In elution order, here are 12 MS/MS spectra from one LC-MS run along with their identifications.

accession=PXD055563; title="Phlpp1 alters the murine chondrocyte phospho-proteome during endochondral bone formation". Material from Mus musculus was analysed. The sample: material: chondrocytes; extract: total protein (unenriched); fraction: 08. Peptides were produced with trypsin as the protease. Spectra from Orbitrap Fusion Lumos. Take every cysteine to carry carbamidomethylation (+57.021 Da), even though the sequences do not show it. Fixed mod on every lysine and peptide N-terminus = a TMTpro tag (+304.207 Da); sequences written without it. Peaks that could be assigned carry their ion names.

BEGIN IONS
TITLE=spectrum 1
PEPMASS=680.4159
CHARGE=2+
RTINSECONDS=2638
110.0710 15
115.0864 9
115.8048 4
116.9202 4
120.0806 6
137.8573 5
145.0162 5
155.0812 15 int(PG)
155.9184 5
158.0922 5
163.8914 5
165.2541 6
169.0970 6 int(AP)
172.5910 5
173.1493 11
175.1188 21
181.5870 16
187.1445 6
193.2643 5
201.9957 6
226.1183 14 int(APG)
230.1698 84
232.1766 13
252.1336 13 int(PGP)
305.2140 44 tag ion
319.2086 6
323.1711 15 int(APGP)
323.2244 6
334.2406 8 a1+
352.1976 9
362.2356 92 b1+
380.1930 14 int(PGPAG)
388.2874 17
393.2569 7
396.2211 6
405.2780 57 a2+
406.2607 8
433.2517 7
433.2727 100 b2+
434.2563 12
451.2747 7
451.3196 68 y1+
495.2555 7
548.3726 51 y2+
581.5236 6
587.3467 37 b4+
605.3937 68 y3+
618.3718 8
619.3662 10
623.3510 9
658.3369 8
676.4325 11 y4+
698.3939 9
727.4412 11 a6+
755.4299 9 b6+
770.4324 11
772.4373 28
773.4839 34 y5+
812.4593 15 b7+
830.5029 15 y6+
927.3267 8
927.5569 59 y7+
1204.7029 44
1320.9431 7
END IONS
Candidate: GAPGPAGPK
Confidence: almost certain
Alternative assignments: none close
Intensity explained: 61%
Protein: Collagen alpha-1(I) chain (Col1a1, P11087)
Position in protein: 501-509
Taxon: Mus musculus
Order not fixed by the main ion series: none

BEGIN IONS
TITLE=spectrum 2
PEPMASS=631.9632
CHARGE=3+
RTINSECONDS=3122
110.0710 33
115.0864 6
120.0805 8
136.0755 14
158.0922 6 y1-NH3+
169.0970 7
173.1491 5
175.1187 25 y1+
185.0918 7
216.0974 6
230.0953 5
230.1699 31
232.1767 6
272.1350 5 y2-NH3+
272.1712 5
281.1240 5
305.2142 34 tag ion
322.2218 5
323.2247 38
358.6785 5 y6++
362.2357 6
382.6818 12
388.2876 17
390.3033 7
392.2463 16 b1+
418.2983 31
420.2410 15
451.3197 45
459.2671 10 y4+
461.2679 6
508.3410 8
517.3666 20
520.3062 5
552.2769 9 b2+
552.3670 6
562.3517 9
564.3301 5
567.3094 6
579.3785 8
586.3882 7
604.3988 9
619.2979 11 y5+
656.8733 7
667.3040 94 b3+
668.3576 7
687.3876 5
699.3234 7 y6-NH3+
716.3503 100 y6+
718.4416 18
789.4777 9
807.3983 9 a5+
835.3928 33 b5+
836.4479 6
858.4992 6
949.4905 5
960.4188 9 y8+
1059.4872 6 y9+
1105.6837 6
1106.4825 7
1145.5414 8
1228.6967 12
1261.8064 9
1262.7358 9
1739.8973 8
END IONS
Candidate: SCDPAVEDPCGLNR
Confidence: almost certain
Alternative assignments: none close
Intensity explained: 42%
Protein: Exportin-5 (Xpo5, Q924C1)
Position in protein: 705-718
Taxon: Mus musculus
Order not fixed by the main ion series: P4-A5, E7-D8, G11-N13

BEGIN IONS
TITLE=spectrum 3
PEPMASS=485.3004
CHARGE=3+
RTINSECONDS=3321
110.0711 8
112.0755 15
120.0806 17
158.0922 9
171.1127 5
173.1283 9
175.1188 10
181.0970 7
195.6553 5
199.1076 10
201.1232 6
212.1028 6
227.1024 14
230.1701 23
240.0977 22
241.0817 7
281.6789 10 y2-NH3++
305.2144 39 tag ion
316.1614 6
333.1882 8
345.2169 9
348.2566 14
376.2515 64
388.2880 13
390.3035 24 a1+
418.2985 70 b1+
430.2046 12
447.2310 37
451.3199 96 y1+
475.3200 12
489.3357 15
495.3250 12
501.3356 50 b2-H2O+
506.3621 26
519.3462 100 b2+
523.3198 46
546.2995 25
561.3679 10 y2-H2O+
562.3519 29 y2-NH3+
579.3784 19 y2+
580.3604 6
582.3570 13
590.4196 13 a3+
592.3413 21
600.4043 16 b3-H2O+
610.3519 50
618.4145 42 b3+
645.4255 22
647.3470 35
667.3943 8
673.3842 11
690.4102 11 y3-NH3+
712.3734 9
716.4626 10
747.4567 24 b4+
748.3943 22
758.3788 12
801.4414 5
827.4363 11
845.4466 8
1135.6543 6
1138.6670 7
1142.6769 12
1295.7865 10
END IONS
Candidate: ITVEQQK
Confidence: almost certain
Alternative assignments: none close
Intensity explained: 42%
Protein: Ras-related protein Rab-8A (Rab8a, P55258)
Position in protein: 191-197
Taxon: Mus musculus
Order not fixed by the main ion series: none

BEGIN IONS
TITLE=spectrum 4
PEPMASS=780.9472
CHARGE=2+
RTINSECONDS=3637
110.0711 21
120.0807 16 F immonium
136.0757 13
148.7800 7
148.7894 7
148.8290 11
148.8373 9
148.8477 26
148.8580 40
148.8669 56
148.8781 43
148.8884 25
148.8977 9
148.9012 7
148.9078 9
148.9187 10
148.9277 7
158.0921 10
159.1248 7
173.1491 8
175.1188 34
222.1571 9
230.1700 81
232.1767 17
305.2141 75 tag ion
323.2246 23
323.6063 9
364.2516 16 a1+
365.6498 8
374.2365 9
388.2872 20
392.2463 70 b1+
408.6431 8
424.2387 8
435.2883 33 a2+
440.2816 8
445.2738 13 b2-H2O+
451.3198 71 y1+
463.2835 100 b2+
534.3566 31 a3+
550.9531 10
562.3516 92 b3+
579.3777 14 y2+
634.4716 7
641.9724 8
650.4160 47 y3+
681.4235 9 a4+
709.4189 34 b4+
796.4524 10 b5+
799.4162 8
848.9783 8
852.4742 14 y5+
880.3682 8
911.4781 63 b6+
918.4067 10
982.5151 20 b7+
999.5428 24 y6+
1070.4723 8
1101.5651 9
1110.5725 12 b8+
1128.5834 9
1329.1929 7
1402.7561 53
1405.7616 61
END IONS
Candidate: SAVFSDAQK
Confidence: almost certain
Alternative assignments: none close
Intensity explained: 50%
Protein: Chromosome alignment-maintaining phosphoprotein 1 (Champ1, Q8K327)
Position in protein: 556-564
Taxon: Mus musculus
Order not fixed by the main ion series: none

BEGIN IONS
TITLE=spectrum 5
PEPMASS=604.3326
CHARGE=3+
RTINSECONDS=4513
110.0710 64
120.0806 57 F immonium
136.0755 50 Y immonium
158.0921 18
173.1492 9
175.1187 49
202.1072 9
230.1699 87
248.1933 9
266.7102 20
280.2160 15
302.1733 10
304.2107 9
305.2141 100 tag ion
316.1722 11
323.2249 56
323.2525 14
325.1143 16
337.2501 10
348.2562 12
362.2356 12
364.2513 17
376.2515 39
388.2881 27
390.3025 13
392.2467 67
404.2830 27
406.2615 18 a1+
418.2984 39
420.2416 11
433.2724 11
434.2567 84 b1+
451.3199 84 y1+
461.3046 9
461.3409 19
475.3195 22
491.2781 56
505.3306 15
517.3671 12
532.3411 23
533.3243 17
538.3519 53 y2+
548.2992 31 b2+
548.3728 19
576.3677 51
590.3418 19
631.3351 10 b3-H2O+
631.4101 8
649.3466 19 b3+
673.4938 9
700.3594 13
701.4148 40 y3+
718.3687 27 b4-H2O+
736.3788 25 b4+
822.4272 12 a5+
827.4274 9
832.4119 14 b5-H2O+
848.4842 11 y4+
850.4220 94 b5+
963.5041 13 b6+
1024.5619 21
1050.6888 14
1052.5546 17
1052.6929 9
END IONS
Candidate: ENTSNIFYSK
Confidence: almost certain
Alternative assignments: none close
Intensity explained: 41%
Protein: Golgin subfamily A member 5 (Golga5, Q9QYE6)
Position in protein: 29-38
Taxon: Mus musculus
Order not fixed by the main ion series: none

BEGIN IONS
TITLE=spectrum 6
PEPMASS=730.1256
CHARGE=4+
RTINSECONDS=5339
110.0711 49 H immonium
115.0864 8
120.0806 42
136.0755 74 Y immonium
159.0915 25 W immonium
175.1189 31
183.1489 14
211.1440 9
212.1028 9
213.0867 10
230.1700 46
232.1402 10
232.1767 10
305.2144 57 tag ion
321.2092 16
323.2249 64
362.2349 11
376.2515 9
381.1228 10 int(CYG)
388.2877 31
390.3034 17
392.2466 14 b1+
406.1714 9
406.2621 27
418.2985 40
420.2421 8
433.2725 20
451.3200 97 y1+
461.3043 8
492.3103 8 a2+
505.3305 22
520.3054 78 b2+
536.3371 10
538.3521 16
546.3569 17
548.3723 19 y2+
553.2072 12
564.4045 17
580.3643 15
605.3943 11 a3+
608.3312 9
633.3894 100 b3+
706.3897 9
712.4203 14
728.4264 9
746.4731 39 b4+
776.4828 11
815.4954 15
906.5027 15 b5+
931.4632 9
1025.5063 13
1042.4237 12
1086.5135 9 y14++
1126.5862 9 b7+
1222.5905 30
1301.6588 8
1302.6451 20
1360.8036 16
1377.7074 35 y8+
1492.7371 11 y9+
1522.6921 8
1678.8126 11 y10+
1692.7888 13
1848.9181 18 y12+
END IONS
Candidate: SQLLCYGLWDHEEDRYPK
Confidence: almost certain
Alternative assignments: none close
Intensity explained: 48%
Order not fixed by the main ion series: H11-Y16

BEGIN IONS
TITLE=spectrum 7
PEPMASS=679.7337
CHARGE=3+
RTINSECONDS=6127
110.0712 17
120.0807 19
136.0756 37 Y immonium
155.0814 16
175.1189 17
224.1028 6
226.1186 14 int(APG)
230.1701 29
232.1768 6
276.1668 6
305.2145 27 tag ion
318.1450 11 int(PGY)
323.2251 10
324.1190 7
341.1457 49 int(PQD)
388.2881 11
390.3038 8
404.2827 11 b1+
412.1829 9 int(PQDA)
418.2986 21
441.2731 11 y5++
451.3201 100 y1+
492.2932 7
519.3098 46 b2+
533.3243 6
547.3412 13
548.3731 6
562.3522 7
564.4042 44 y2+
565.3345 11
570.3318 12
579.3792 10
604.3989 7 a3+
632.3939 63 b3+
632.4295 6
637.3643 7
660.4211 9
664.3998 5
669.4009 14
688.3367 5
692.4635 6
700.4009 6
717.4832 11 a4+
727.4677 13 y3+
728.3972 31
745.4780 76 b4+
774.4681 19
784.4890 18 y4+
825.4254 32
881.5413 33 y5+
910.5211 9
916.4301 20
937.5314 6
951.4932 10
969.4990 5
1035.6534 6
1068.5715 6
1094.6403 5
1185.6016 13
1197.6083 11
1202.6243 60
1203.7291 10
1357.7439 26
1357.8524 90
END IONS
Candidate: VDLLPQDAPGYLK
Confidence: almost certain
Alternative assignments: none close
Intensity explained: 47%
Protein: Nitric oxide-associated protein 1 (Noa1, Q9JJG9)
Position in protein: 251-263
Taxon: Mus musculus
Order not fixed by the main ion series: P5-A8

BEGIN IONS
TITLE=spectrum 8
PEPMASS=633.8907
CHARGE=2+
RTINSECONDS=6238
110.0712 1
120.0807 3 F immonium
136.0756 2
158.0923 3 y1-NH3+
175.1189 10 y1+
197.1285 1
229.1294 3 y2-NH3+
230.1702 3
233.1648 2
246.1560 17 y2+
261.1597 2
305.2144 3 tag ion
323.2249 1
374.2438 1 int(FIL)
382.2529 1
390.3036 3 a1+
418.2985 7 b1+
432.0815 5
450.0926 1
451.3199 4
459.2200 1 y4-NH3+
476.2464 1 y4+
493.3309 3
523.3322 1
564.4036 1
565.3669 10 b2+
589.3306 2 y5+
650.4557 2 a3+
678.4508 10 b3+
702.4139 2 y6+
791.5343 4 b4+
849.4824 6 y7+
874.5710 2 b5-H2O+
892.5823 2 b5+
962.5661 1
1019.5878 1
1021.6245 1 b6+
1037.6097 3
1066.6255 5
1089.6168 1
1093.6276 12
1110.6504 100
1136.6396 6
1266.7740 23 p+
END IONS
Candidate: LFILTEAR
Confidence: almost certain
Alternative assignments: none close
Intensity explained: 42%
Protein: Isoleucine--tRNA ligase, cytoplasmic (Iars1, Q8BU30)
Position in protein: 255-262
Taxon: Mus musculus
Order not fixed by the main ion series: none

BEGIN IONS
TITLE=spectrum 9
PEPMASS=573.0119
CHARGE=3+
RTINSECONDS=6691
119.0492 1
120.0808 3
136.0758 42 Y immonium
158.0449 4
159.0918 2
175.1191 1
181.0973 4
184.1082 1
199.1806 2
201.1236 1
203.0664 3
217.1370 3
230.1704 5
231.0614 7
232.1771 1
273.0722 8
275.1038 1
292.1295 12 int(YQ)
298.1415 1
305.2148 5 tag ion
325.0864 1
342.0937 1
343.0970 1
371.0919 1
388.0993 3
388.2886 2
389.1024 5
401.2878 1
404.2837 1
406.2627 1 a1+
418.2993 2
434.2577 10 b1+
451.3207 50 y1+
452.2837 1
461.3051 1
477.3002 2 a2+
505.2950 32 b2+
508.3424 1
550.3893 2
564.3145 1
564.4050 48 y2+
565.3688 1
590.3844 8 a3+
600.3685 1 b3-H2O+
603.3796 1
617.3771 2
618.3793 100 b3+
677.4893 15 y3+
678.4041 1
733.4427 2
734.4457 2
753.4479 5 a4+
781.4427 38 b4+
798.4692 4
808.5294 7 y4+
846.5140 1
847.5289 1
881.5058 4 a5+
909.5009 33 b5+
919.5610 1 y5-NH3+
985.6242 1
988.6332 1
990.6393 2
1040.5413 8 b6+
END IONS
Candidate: EALYQMLLK
Confidence: almost certain
Alternative assignments: none close
Intensity explained: 82%
Protein: Tumor necrosis factor receptor superfamily member 10B (Tnfrsf10b, Q9QZM4)
Position in protein: 314-322
Taxon: Mus musculus
Order not fixed by the main ion series: none

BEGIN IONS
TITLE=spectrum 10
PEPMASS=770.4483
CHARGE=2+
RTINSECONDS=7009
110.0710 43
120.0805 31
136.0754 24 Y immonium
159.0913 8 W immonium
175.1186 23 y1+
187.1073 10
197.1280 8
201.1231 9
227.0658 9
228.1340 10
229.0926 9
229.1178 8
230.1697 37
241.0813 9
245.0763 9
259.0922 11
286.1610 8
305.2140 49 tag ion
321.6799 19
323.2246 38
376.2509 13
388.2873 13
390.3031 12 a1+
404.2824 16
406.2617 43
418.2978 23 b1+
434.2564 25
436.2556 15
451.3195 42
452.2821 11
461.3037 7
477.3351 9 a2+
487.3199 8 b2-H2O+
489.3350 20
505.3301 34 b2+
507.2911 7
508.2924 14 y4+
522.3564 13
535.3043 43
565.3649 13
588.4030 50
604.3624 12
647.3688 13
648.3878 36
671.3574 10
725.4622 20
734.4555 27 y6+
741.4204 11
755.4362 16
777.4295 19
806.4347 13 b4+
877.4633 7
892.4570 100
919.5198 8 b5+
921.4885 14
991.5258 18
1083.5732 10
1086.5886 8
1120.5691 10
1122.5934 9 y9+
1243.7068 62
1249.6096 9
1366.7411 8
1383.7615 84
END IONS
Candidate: LSWDLIYLGR
Confidence: almost certain
Alternative assignments: none close
Intensity explained: 20%
Protein: Inactive glycosyltransferase 25 family member 3 (Cercam, A3KGW5)
Position in protein: 436-445
Taxon: Mus musculus
Order not fixed by the main ion series: W3-D4, Y7-G9

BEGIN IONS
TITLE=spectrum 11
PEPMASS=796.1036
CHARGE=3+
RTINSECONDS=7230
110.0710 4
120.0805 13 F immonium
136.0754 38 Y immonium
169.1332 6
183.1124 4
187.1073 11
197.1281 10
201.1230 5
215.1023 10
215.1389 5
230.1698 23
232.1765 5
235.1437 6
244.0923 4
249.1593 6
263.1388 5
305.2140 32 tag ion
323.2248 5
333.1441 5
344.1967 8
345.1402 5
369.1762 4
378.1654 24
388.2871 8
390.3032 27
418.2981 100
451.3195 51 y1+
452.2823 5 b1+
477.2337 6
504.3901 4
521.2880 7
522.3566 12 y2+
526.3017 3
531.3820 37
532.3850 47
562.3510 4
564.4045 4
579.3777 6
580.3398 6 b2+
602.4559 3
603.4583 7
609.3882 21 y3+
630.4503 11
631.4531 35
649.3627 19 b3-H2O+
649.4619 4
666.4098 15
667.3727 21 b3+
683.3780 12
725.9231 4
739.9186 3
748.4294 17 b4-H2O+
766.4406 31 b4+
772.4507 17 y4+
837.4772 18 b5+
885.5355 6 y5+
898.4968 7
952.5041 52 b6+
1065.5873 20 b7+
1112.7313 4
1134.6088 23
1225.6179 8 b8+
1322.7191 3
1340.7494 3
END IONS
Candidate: FQSVADLCLYLYSAK
Confidence: almost certain
Alternative assignments: none close
Intensity explained: 42%
Protein: Glycine--tRNA ligase (Gars1, Q9CZD3)
Position in protein: 355-369
Taxon: Mus musculus
Order not fixed by the main ion series: L9-Y10

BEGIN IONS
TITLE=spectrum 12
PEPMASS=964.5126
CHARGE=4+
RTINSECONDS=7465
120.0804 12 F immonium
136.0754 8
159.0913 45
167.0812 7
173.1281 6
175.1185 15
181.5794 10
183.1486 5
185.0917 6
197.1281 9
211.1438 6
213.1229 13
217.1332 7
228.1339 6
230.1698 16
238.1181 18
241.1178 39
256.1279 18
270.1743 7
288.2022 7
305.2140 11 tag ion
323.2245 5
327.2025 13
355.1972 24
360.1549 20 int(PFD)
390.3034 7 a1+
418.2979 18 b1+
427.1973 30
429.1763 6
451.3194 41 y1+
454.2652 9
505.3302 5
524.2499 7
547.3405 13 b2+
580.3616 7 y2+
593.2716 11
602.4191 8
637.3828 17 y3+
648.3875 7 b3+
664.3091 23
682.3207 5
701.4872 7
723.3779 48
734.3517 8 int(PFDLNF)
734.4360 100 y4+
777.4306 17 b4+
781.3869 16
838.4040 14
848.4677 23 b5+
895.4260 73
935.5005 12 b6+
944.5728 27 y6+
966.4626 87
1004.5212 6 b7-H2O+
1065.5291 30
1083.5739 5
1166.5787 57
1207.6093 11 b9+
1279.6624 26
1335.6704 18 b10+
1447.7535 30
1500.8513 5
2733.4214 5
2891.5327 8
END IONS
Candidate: LETEASSGQQLNTLNLSSPFDLNFPLPGEK
Confidence: highly likely
Alternative assignments: none close
Intensity explained: 32%
Protein: Mini-chromosome maintenance complex-binding protein (Mcmbp, Q8R3C0)
Position in protein: 206-235
Taxon: Mus musculus
Order not fixed by the main ion series: S7-Q9, L11-F24, P25-L26